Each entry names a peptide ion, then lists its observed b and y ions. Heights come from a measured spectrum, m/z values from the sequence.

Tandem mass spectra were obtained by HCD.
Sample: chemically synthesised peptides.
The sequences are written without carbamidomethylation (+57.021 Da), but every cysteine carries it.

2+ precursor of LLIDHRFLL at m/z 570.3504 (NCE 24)
m/z: 132.102 | I: 3 "y1"
m/z: 227.175 | I: 56 "b2"
m/z: 245.186 | I: 4 "y2"
m/z: 340.259 | I: 8 "b3"
m/z: 343.211 | I: 4 "y5++"
m/z: 400.724 | I: 7 "y6++"
m/z: 448.261 | I: 21 "b7++"
m/z: 455.286 | I: 15 "b4"
m/z: 457.266 | I: 100 "y7++"
m/z: 504.803 | I: 88 "b8++"
m/z: 513.808 | I: 48 "y8++"
m/z: 548.355 | I: 8 "y4"
m/z: 592.345 | I: 6 "b5"
m/z: 685.414 | I: 44 "y5"
m/z: 748.446 | I: 6 "b6"
m/z: 800.441 | I: 57 "y6"
m/z: 895.515 | I: 5 "b7"
m/z: 913.525 | I: 73 "y7"
m/z: 1026.609 | I: 4 "y8"

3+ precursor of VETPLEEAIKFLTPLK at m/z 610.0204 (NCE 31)
m/z: 147.113 | I: 10 "y1"
m/z: 229.118 | I: 67 "b2"
m/z: 260.197 | I: 3 "y2"
m/z: 330.166 | I: 10 "b3"
m/z: 357.250 | I: 31 "y3"
m/z: 423.776 | I: 3 "y7++"
m/z: 458.297 | I: 11 "y4"
m/z: 515.837 | I: 1 "y9++"
m/z: 571.381 | I: 5 "y5"
m/z: 580.358 | I: 4 "y10++"
m/z: 644.879 | I: 12 "y11++"
m/z: 701.421 | I: 19 "y12++"
m/z: 718.450 | I: 17 "y6"
m/z: 736.406 | I: 1 "b13++"
m/z: 749.948 | I: 100 "y13++"
m/z: 800.471 | I: 64 "y14++"
m/z: 846.545 | I: 16 "y7"
m/z: 864.993 | I: 13 "y15++"
m/z: 959.629 | I: 7 "y8"
m/z: 1030.666 | I: 9 "y9"
m/z: 1159.708 | I: 9 "y10"
m/z: 1288.751 | I: 9 "y11"
m/z: 1401.835 | I: 2 "y12"

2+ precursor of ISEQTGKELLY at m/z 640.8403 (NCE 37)
m/z: 182.081 | I: 100 "y1"
m/z: 201.123 | I: 40 "b2"
m/z: 295.165 | I: 32 "y2"
m/z: 330.166 | I: 5 "b3"
m/z: 372.698 | I: 1 "b7++"
m/z: 408.249 | I: 1 "y3"
m/z: 412.232 | I: 1 "y7++"
m/z: 437.219 | I: 7 "b8++"
m/z: 458.225 | I: 9 "b4"
m/z: 559.272 | I: 8 "b5"
m/z: 616.294 | I: 6 "b6"
m/z: 665.387 | I: 5 "y5"
m/z: 722.408 | I: 10 "y6"
m/z: 744.389 | I: 11 "b7"
m/z: 823.456 | I: 7 "y7"
m/z: 873.431 | I: 60 "b8"
m/z: 986.515 | I: 22 "b9"
m/z: 1099.599 | I: 1 "b10"
m/z: 1167.589 | I: 3 "y10"

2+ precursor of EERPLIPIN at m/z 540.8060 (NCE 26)
m/z: 133.061 | I: 24 "y1"
m/z: 246.145 | I: 3 "y2"
m/z: 343.198 | I: 53 "y3"
m/z: 369.711 | I: 2 "b6++"
m/z: 415.194 | I: 2 "b3"
m/z: 418.237 | I: 24 "b7++"
m/z: 456.282 | I: 1 "y4"
m/z: 474.779 | I: 1 "b8++"
m/z: 625.330 | I: 4 "b5"
m/z: 666.419 | I: 1 "y6"
m/z: 738.414 | I: 100 "b6"
m/z: 948.551 | I: 35 "b8"

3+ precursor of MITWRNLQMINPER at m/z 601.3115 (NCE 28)
m/z: 175.119 | I: 4 "y1"
m/z: 245.132 | I: 17 "b2"
m/z: 258.132 | I: 1 "y4++"
m/z: 314.674 | I: 1 "y5++"
m/z: 346.180 | I: 3 "b3"
m/z: 401.214 | I: 10 "y3"
m/z: 401.705 | I: 1 "b6++"
m/z: 458.247 | I: 2 "b7++"
m/z: 515.257 | I: 18 "y4"
m/z: 522.276 | I: 3 "b8++"
m/z: 532.259 | I: 1 "b4"
m/z: 587.797 | I: 2 "b9++"
m/z: 628.341 | I: 13 "y5"
m/z: 635.838 | I: 5 "y10++"
m/z: 701.360 | I: 1 "b11++"
m/z: 728.878 | I: 14 "y11++"
m/z: 759.382 | I: 16 "y6"
m/z: 779.401 | I: 100 "y12++"
m/z: 802.403 | I: 3 "b6"
m/z: 835.943 | I: 12 "y13++"
m/z: 887.440 | I: 4 "y7"
m/z: 915.487 | I: 3 "b7"
m/z: 1043.546 | I: 5 "b8"
m/z: 1114.567 | I: 1 "y9"
m/z: 1174.586 | I: 3 "b9"

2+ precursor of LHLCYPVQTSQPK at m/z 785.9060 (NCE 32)
m/z: 147.113 | I: 4 "y1"
m/z: 244.166 | I: 31 "y2"
m/z: 251.150 | I: 100 "b2"
m/z: 364.234 | I: 40 "b3"
m/z: 372.224 | I: 2 "y3"
m/z: 392.694 | I: 2 "b6++"
m/z: 442.228 | I: 1 "b7++"
m/z: 442.745 | I: 1 "y8++"
m/z: 459.256 | I: 6 "y4"
m/z: 506.258 | I: 1 "b8++"
m/z: 524.265 | I: 11 "b4"
m/z: 556.781 | I: 1 "b9++"
m/z: 560.304 | I: 9 "y5"
m/z: 687.328 | I: 12 "b5"
m/z: 688.362 | I: 8 "y6"
m/z: 729.364 | I: 16 "y12++"
m/z: 784.381 | I: 1 "b6"
m/z: 787.431 | I: 2 "y7"
m/z: 883.449 | I: 4 "b7"
m/z: 884.484 | I: 35 "y8"
m/z: 1011.508 | I: 3 "b8"
m/z: 1047.547 | I: 14 "y9"
m/z: 1112.556 | I: 1 "b9"
m/z: 1199.588 | I: 1 "b10"
m/z: 1207.578 | I: 23 "y10"
m/z: 1320.662 | I: 27 "y11"
m/z: 1327.646 | I: 3 "b11"
m/z: 1457.721 | I: 1 "y12"

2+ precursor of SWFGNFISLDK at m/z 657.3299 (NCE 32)
m/z: 147.113 | I: 6 "y1"
m/z: 262.140 | I: 10 "y2"
m/z: 274.119 | I: 83 "b2"
m/z: 375.224 | I: 6 "y3"
m/z: 421.187 | I: 2 "b3"
m/z: 462.256 | I: 36 "y4"
m/z: 478.208 | I: 1 "b4"
m/z: 520.774 | I: 1 "y9++"
m/z: 575.340 | I: 13 "y5"
m/z: 613.814 | I: 1 "y10++"
m/z: 722.408 | I: 10 "y6"
m/z: 739.320 | I: 1 "b6"
m/z: 836.451 | I: 10 "y7"
m/z: 893.473 | I: 55 "y8"
m/z: 1040.541 | I: 100 "y9"